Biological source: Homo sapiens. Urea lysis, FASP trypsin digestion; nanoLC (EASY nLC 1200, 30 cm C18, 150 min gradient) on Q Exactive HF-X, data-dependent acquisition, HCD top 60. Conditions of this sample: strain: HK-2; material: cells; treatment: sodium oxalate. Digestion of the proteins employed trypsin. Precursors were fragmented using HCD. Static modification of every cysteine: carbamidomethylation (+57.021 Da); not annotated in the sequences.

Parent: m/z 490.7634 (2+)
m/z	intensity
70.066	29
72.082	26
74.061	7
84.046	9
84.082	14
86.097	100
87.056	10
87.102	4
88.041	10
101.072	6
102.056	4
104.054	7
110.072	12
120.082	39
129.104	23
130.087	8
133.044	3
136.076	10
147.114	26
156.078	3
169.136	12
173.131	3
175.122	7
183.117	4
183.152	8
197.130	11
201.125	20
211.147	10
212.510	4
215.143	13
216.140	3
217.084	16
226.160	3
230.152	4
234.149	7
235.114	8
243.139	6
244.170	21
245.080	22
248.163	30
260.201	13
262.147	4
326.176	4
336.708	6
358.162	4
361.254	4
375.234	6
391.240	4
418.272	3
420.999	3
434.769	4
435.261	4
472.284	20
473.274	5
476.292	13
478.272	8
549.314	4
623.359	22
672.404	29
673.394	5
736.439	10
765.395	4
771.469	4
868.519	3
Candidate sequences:
1) DELFTSLR	toss-up
2) EDLTYALR	long shot
More than one sequence is compatible with the scan.
Precursor neutral mass: 979.512 Da
Peak labels (first sequence): 74.061 = imm. T, 84.046 = imm. E-H2O, 86.097 = imm. L/I, 87.102 = imm. L/I isotope, 88.041 = a1+, 102.056 = imm. E, 120.082 = imm. F, 175.122 = y1+, 217.084 = a2+, 245.080 = b2+, 358.162 = b3+, 375.234 = y3+, 476.292 = y4+, 623.359 = y5+, 736.439 = y6+